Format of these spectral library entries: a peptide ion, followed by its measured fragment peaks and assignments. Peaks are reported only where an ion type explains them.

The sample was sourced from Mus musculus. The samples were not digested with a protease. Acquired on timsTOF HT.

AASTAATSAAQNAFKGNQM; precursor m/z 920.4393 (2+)
260.107 397 y2-H2O
375.137 636 y3-NH3
384.187 432 b5-H2O
402.194 579 b5
473.236 738 b6
577.270 352 y5
643.310 380 b8-H2O
687.834 415 b15-NH3²⁺
724.347 352 y6
732.356 363 b9
773.370 488 b17-NH3²⁺
795.392 613 y7
845.914 999 b18²⁺
909.417 460 y8
911.443 596 precursor-H2O²⁺
913.432 295 b11-H2O
1037.469 596 y9
1108.524 289 y10
Confidence: near certain